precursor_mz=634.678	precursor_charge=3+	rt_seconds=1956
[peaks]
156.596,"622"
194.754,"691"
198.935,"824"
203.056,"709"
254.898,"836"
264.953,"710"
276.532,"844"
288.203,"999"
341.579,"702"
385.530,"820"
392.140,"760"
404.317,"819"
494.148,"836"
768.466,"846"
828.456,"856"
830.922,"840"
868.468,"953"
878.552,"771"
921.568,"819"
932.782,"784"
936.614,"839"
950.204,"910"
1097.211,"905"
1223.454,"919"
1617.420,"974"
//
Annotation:
- y2, 288.203
- y7, 868.468
- y14^2+, 830.922
- b7, 768.466
Proposed peptides:
* IKNITPTHESIHQDIR (prob. 90%)
Formula: C82H136N26O26 | Calculated mass: 1901.0119 Da | Matched intensity: 18% | Bonds covered: 4 of 15 | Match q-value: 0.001 | Neutral mass: 1901.012 Da | Residues whose order the peaks leave open: I1-K2, N3-T7, H8-E9, S10-D14, I15-R16

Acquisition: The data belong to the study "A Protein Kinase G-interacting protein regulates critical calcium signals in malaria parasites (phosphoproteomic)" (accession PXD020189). The sample is from Plasmodium berghei ANKA. Experimental condition: strain: ANKA. Digested with trypsin. Instrument = Orbitrap Fusion Lumos.